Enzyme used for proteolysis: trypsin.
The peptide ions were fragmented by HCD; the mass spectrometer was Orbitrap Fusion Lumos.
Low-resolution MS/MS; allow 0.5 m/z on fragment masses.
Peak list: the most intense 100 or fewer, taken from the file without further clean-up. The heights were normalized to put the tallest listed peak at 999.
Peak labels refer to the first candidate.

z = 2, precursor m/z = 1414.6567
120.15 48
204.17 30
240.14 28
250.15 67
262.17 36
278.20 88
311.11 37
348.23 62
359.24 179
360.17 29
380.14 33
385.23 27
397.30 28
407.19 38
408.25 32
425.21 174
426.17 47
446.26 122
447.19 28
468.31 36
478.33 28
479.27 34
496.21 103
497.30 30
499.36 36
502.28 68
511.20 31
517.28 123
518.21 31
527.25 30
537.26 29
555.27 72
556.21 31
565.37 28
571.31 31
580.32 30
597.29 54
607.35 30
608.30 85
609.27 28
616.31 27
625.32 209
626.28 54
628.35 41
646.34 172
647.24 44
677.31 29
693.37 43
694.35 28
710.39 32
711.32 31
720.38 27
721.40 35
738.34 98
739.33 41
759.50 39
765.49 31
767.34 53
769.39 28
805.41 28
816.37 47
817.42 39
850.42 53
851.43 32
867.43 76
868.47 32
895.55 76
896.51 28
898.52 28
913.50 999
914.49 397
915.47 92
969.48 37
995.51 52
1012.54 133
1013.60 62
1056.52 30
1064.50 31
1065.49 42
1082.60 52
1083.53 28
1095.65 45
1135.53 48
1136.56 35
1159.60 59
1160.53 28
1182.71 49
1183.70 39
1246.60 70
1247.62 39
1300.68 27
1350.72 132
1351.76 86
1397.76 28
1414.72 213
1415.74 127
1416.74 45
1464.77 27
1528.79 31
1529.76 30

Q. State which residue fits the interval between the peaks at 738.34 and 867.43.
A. The gap is 129.09, which matches glutamate (E), residue mass 129.04.

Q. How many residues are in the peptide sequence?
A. The peptide is 26 residues long.

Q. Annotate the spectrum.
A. 913.50 [y9+] | 914.49 [y9+ isotope] | 625.32 [b5+] | 359.24 [y3+] | 425.21 [b3+] | 646.34 [y6+] | 1012.54 [y10+] | 517.28 [y5+] | 446.26 [y4+] | 496.21 [b4+] | 738.34 [b6+] | 278.20 [b2+] | 608.30 [b5-NH3+] | 895.55 [y9-H2O+] | 867.43 [b7+] | 1246.60 [y12+] | 250.15 [a2+] | 1013.60 [y10+ isotope] | 1159.60 [y11+] | 626.28 [b5+ isotope] | 597.29 [a5+] | 850.42 [b7-NH3+] | 1082.60 [b9+] | 1135.53 [b10-H2O+] | 120.15 [immonium F] | 426.17 [b3+ isotope] | 816.37 [y8+] | 647.24 [y6+ isotope] | 1065.49 [b9-NH3+] | 628.35 [y6-H2O+] | 739.33 [b6+ isotope] | 1247.62 [y12+ isotope] | 759.50 [y7+] | 407.19 [b3-H2O+] | 499.36 [y5-H2O+] | 468.31 [a4+] | 262.17 [y2+] | 721.40 [b6-NH3+] | 479.27 [b4-NH3+] | 710.39 [a6+] | 868.47 [b7+ isotope] | 851.43 [b7-NH3+ isotope] | 518.21 [y5+ isotope] | 1064.50 [b9-H2O+] | 1528.79 [y15+] | 1529.76 [y15+ isotope] | 497.30 [b4+ isotope] | 607.35 [b5-H2O+] | 360.17 [y3+ isotope] | 397.30 [a3+] | 609.27 [b5-NH3+ isotope] | 1083.53 [b9+ isotope] | 447.19 [y4+ isotope] | 478.33 [b4-H2O+] | 1160.53 [y11+ isotope] | 720.38 [b6-H2O+]

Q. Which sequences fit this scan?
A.
* NYFAEIEQSAFNPASM(ox)VPGIEASPDK - confident

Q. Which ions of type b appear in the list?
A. b2, b3, b4, b5, b6, b7 and b9.